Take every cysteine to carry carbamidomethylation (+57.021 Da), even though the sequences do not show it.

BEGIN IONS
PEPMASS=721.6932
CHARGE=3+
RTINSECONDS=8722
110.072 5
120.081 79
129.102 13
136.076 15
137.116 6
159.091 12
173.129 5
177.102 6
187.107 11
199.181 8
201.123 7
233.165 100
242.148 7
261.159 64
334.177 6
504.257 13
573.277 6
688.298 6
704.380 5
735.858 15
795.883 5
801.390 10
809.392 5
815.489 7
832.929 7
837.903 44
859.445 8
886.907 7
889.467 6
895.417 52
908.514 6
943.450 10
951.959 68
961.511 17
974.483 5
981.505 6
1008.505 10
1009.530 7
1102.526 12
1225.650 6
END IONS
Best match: FLIDGFPRN(deam)QDNLQGWNK [0.80]; else FLIDGFPRNQ(deam)DNLQGWNK [0.15]
Too few site-determining ions to place the modification firmly.
Protein: UMP-CMP kinase (CMPK1, P30085)
Position in protein: 89-106
Species: Homo sapiens
Precursor neutral mass: 2162.058 Da
Labelled peaks (best match):
504.26 → y4+
859.45 → y7+
1102.53 → y9+
735.86 → y12++
809.39 → y13++
837.90 → y14++
895.42 → y15++
1008.51 → y17++
261.16 → b2+
951.96 → b16++
129.10 → y1-H2O+
886.91 → y15-NH3++
943.45 → b16-NH3++
233.17 → a2+
242.15 → internal LQ
120.08 → imm(F)
159.09 → imm(W)

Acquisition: Species of origin: Homo sapiens. Recorded for this sample: material: prostate tissue, FFPE radical prostatectomy; extract: whole cell protein extract, FASP digest; method: super-SILAC spike-in, SAX fractionation, Q Exactive. Digestion: trypsin. Tandem mass spectra were obtained by HCD.